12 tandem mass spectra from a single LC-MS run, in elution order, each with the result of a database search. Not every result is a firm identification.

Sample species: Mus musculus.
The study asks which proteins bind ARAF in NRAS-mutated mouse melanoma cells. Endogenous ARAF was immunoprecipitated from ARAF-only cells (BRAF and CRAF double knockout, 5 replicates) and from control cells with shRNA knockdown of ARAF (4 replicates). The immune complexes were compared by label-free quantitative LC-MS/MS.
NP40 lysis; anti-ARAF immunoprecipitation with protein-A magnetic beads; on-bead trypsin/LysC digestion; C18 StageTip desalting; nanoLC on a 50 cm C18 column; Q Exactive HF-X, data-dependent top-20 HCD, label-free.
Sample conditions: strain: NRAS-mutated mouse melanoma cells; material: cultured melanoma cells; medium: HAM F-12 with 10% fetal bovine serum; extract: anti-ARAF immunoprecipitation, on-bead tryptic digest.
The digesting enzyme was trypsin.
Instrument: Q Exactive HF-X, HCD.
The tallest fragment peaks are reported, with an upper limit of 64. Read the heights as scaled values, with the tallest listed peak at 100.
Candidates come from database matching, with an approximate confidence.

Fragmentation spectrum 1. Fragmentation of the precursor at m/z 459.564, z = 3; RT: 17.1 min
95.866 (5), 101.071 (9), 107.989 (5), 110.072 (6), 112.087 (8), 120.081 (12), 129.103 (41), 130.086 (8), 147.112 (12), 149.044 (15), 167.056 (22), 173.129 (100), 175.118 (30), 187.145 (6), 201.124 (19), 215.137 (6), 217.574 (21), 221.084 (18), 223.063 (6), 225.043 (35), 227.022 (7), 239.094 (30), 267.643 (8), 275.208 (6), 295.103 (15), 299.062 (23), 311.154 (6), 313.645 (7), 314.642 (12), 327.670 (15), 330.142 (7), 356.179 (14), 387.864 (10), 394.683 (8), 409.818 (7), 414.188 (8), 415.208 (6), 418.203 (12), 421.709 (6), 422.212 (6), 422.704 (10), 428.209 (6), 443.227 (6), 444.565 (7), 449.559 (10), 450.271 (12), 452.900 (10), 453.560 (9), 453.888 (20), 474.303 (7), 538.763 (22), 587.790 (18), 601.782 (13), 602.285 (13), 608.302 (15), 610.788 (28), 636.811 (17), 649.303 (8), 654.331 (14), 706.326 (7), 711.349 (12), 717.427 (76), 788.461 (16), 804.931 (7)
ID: SGRNFSGPRNER, almost certain
Calculated mass: 1375.6705 Da
Matched intensity: 26%
Assigned peaks:
175.118 → y1
538.763 → y9 2+
453.888 → p-NH3 3+
636.811 → y11-NH3 2+
327.670 → y5-NH3 2+
608.302 → y10-NH3 2+
356.179 → y6-NH3 2+
654.331 → y5-NH3
602.285 → b11 2+ M+1
601.782 → b11 2+
418.203 → y3
120.081 → immonium F
711.349 → y6-NH3
453.560 → p-H2O 3+
649.303 → b6
112.087 → immonium R-NH3
706.326 → b7
415.208 → b4

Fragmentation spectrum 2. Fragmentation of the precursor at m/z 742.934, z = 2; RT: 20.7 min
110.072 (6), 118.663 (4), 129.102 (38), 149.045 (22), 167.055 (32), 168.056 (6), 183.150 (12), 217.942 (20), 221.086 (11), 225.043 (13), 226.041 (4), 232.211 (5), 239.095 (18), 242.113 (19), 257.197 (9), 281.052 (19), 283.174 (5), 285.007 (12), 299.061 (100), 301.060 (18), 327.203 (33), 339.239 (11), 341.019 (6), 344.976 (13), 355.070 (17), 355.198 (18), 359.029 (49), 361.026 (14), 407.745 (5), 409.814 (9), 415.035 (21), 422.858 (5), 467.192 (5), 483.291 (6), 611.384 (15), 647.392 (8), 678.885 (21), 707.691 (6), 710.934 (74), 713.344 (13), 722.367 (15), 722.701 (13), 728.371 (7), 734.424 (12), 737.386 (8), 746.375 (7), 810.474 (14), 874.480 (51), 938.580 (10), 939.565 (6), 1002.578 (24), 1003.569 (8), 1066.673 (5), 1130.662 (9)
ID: SGPIKKPVLRDM(ox)K, highly likely
Calculated mass: 1483.8545 Da
Matched intensity: 35%
Assigned peaks:
710.934 → p-CH4SO 2+
874.480 → y7
129.102 → y1-H2O
327.203 → a4
1002.578 → y8
242.113 → b3
355.198 → b4
611.384 → b6
734.424 → p-NH3 2+
938.580 → y8-CH4SO
1130.662 → y9
483.291 → b5
1066.673 → y9-CH4SO

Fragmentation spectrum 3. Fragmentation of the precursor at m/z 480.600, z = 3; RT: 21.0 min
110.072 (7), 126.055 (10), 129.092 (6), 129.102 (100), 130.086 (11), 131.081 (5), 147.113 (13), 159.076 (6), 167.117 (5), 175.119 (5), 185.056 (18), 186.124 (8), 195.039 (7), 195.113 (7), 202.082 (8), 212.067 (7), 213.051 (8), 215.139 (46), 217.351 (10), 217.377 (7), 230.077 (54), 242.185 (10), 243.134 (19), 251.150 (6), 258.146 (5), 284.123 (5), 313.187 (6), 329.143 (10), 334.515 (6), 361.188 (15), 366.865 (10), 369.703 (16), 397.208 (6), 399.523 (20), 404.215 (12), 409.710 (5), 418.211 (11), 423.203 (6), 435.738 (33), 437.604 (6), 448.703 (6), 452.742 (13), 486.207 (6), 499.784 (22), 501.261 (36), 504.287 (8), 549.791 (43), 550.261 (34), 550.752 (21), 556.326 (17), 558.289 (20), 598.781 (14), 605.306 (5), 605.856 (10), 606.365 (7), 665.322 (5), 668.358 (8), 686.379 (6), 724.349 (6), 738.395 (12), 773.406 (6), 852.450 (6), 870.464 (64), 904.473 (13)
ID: DNVLKPSKGPQEK, almost certain
Calculated mass: 1438.7780 Da
Matched intensity: 48%
Assigned peaks:
129.102 → y1-H2O
870.464 → y8
230.077 → b2
501.261 → y4
435.738 → y8 2+
499.784 → y9 2+
558.289 → y5
556.326 → y10 2+
147.113 → y1
404.215 → y3
130.086 → y1-NH3
605.856 → y11 2+
329.143 → b3
202.082 → a2
213.051 → b2-NH3
212.067 → b2-H2O
852.450 → y8-H2O
773.406 → y7
686.379 → y6
313.187 → internal-KPS
258.146 → y2-H2O

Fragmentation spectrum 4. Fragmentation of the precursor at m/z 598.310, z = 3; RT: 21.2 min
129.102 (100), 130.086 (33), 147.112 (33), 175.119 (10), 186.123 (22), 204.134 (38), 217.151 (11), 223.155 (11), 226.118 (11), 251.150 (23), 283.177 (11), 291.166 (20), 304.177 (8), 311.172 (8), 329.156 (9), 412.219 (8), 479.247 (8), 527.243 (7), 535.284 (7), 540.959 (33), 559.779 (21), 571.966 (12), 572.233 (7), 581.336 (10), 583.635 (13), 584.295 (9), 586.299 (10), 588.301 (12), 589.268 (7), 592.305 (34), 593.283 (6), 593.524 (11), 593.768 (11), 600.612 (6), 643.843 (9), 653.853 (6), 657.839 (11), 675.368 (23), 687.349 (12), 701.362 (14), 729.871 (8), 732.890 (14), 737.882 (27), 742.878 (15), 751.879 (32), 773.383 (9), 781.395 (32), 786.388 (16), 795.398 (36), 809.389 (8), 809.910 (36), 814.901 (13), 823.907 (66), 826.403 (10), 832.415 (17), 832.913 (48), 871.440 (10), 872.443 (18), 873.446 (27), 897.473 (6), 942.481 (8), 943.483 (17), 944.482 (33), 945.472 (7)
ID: GDRGTISTSSRPVSTSGK, almost certain
Calculated mass: 1791.9075 Da
Matched intensity: 53%
Assigned peaks:
129.102 → y1-H2O
823.907 → b17 2+
204.134 → y2
795.398 → b16 2+
592.305 → p-H2O 3+
130.086 → y1-NH3
147.112 → y1
540.959 → y16 3+
751.879 → b15 2+
675.368 → y7
186.123 → y2-H2O
559.779 → b11 2+
291.166 → y3
786.388 → b16-H2O 2+
742.878 → b15-H2O 2+
701.362 → b14 2+
732.890 → y15 2+
814.901 → b17-H2O 2+
588.301 → y12-H2O 2+
687.349 → b7
657.839 → b13 2+
329.156 → b3
479.247 → y5
653.853 → y13 2+

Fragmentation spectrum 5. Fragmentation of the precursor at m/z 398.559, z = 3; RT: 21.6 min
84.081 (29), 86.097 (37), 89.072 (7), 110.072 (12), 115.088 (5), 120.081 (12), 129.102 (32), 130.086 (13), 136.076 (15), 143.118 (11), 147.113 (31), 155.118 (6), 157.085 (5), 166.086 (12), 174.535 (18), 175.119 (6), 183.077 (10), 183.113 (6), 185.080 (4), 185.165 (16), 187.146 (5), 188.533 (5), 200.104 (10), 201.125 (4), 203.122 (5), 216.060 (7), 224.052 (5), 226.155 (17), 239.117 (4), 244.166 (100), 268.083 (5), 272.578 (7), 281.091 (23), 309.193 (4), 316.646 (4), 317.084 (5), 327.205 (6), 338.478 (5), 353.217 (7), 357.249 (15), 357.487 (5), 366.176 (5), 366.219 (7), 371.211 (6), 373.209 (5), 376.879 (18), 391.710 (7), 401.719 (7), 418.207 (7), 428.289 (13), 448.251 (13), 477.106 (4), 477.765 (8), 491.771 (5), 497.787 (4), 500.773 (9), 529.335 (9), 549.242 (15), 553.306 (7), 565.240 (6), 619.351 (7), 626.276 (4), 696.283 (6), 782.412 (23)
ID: AQVIYTRNTK, almost certain
Calculated mass: 1192.6564 Da
Matched intensity: 33%
Assigned peaks:
86.097 → immonium L/I
129.102 → y1-H2O
147.113 → y1
84.081 → immonium K-NH3
782.412 → y6
136.076 → immonium Y
130.086 → y1-NH3
448.251 → y7 2+
183.077 → b2-NH3
200.104 → b2
619.351 → y5
391.710 → y6 2+
553.306 → y9-NH3 2+
497.787 → y8 2+

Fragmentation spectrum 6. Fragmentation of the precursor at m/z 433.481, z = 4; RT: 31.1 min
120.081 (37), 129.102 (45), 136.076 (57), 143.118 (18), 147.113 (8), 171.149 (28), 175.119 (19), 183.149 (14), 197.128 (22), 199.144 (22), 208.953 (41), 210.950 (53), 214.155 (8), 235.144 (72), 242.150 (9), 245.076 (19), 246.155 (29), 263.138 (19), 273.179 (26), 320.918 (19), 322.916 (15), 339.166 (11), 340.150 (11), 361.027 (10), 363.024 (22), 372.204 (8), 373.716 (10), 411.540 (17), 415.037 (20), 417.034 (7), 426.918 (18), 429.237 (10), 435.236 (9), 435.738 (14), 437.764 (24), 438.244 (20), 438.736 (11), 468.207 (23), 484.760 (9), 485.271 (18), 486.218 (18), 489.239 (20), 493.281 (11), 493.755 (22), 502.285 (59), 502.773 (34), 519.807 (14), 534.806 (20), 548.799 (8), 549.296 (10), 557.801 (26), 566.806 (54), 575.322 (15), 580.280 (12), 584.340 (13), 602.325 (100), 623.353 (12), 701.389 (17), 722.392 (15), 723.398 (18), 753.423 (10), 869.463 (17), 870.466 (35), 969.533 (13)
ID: QIDELEETNRSLRK, highly likely
Calculated mass: 1729.8959 Da
Matched intensity: 22%
Assigned peaks:
502.285 → y8 2+
566.806 → y9 2+
129.102 → y1-H2O
557.801 → y9-H2O 2+
437.764 → y7 2+
468.207 → b4-H2O
486.218 → b4
623.353 → y10 2+
493.281 → y8-H2O 2+
340.150 → b3-NH3
339.166 → b3-H2O
242.150 → b2
214.155 → a2
147.113 → y1

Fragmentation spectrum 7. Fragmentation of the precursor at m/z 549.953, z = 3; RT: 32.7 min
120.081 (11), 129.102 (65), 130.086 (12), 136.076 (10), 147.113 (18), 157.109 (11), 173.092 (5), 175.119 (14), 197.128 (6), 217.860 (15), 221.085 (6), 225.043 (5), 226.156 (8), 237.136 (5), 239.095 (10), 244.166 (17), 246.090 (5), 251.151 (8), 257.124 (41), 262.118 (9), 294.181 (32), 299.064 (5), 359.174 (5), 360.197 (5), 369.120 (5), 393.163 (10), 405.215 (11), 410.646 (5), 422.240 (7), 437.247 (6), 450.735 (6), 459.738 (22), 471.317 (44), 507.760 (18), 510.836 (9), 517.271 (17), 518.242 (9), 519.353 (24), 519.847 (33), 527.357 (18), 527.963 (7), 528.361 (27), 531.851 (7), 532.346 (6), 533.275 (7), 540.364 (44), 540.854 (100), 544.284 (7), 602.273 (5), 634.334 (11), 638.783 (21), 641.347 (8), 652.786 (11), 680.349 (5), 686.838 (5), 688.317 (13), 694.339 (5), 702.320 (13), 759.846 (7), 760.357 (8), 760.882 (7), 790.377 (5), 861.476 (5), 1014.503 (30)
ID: KFNMIPFEHRSGGK, highly likely
Calculated mass: 1646.8351 Da
Matched intensity: 21%
Assigned peaks:
129.102 → y1-H2O
1014.503 → y9
147.113 → y1
507.760 → y9 2+
130.086 → y1-NH3
634.334 → b5
120.081 → immonium F
641.347 → y6
760.357 → y13 2+
544.284 → p-NH3 3+
686.838 → y12 2+
694.339 → b11 2+

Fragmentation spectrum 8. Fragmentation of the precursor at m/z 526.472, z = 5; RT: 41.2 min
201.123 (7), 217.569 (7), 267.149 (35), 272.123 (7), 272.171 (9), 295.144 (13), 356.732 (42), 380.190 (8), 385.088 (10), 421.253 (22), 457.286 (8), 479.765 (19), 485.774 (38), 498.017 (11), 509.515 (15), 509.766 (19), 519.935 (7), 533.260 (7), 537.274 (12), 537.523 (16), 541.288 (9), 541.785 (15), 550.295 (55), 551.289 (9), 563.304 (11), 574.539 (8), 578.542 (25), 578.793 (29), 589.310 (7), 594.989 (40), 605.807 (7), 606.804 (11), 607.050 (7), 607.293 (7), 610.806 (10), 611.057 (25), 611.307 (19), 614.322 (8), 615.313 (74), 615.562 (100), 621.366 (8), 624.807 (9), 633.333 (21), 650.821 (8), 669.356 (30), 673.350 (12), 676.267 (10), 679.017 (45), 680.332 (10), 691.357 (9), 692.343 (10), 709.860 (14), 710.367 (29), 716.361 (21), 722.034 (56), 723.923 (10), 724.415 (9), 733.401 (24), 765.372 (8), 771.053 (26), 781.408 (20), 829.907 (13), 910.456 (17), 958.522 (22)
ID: GLFFEHDLRGQTQEEEVRPKGR, almost certain
Calculated mass: 2627.3204 Da
Matched intensity: 35%
Assigned peaks:
722.034 → y18 3+
550.295 → y9 2+
679.017 → y17 3+
356.732 → y6 2+
594.989 → y15 3+
485.774 → y8 2+
771.053 → y19 3+
421.253 → y7 2+
633.333 → y16 3+
541.785 → y9-NH3 2+
829.907 → b14 2+
692.343 → b12-H2O 2+
541.288 → y9-H2O 2+
650.821 → b11 2+
457.286 → y4
614.322 → y10 2+
765.372 → b13 2+
605.807 → y10-NH3 2+

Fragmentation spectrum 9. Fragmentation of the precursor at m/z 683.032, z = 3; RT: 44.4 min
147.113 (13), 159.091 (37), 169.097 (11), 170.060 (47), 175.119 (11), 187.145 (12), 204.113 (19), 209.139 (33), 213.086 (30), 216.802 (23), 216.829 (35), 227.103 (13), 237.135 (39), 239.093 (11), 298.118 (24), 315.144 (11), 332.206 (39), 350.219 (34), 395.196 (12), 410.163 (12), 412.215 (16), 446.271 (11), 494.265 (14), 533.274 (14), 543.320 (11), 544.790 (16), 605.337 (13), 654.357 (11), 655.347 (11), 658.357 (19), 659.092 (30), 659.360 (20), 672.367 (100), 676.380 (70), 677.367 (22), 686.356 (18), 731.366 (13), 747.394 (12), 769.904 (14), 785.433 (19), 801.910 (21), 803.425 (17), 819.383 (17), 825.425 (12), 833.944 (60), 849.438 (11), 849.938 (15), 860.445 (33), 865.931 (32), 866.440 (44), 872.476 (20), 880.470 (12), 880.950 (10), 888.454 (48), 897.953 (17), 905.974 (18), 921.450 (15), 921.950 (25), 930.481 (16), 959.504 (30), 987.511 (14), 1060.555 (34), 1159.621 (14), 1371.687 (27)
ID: HVLPASAPDVTSSLPEGKNK, almost certain
Calculated mass: 2046.0746 Da
Matched intensity: 51%
Assigned peaks:
672.367 → y6
676.380 → b7
888.454 → b9
332.206 → b3-H2O
237.135 → b2
1060.555 → y10
350.219 → b3
209.139 → a2
959.504 → y9
213.086 → internal-PD
1371.687 → y13
677.367 → p-NH3 3+
872.476 → y8
658.357 → b7-H2O
686.356 → y13 2+
905.974 → y18 2+
412.215 → internal-PEGK
544.790 → b11 2+
849.938 → y17 2+ M+1
1159.621 → y11
987.511 → b10
494.265 → b10 2+
605.337 → b6
147.113 → y1
227.103 → internal-PE
654.357 → y6-H2O
446.271 → y4
169.097 → internal-PA
849.438 → y17 2+
655.347 → y6-NH3

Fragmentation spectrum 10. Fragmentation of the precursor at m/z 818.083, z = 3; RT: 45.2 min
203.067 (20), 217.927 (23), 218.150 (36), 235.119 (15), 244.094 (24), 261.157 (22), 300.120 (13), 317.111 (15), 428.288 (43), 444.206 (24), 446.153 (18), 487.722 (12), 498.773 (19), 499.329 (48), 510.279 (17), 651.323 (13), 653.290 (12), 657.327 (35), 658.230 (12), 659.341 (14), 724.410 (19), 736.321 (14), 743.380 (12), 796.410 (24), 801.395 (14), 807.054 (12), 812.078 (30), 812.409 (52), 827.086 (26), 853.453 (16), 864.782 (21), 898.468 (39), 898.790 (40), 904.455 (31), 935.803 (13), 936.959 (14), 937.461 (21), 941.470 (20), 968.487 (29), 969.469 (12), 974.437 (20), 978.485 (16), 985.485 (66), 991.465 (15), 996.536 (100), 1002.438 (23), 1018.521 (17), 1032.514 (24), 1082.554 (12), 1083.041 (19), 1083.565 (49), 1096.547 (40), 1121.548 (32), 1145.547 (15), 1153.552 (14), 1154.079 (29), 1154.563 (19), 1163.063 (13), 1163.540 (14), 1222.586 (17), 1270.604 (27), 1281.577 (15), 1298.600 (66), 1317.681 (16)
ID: QRAEVLQSTQRFFSEQQQNK, highly likely
Calculated mass: 2451.2255 Da
Matched intensity: 20%
Assigned peaks:
812.409 → p-NH3 3+
1096.547 → b18 2+
904.455 → b15 2+
812.078 → p-H2O 3+
1154.079 → y19-NH3 2+
968.487 → b16 2+
1032.514 → b17 2+
796.410 → b13 2+
261.157 → y2
991.465 → y8-NH3
1153.552 → b19 2+
Further peaks fit a co-eluting peptide: SDNEETLGRPAQPPNAGESPHSPGVEDAPIAK (4+), giving b2 203.067, y2 218.150, b3 317.111, y4 428.288, b4 446.153, y10 996.536, y11 1083.565, b12 1298.600, y13 1317.681

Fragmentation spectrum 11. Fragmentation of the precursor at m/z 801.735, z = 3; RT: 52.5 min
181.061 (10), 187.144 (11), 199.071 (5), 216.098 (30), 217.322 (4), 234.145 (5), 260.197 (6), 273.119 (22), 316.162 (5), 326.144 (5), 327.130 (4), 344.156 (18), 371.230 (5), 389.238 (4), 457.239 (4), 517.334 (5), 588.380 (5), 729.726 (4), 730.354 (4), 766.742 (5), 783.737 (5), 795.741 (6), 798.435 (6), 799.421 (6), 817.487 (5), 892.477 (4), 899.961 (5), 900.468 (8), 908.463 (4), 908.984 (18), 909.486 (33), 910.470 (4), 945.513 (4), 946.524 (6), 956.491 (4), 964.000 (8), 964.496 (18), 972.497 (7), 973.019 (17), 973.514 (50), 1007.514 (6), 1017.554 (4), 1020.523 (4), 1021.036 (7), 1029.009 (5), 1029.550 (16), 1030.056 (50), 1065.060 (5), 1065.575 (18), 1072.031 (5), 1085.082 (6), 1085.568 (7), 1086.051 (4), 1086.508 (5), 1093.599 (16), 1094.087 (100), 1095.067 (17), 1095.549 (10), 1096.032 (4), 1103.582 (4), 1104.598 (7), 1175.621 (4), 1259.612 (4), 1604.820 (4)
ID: TITEQQRDSLSHDFNGLNLSK, about even
Assigned peaks:
187.144 → a2
1007.514 → y9
795.741 → p-H2O 3+
1086.508 → y19-NH3 2+
234.145 → y2
892.477 → y8
730.354 → y19 3+
1259.612 → b11
Further peaks fit a co-eluting peptide: SQGAIQGRPPYAASAEEVAKELK (3+), giving b2 216.098, y2 260.197, b3 273.119, b4 344.156, y3 389.238, b5 457.239, y4 517.334

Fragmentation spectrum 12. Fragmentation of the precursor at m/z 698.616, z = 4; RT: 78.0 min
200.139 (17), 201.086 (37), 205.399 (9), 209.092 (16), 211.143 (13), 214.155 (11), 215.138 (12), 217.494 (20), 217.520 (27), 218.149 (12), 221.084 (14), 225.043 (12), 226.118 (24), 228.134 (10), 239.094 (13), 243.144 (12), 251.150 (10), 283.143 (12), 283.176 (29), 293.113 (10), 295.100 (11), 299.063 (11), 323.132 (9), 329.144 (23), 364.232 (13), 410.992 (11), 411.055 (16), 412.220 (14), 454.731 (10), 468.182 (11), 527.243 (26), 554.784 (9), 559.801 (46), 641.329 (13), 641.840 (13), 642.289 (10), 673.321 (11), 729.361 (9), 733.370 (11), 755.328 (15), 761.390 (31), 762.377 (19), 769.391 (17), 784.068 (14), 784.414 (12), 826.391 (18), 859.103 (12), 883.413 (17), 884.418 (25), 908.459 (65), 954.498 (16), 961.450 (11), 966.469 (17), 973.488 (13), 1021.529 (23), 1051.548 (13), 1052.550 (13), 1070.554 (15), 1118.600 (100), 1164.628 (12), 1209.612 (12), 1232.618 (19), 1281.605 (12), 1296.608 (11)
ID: AEQLDGLQRGDLLTYPLFGENKWK, highly likely
Calculated mass: 2790.4341 Da
Matched intensity: 32%
Assigned peaks:
1118.600 → y9
908.459 → y7
559.801 → y9 2+
201.086 → b2
761.390 → y6
329.144 → b3
1021.529 → y8
784.068 → y20 3+
641.329 → y10 2+
454.731 → y7 2+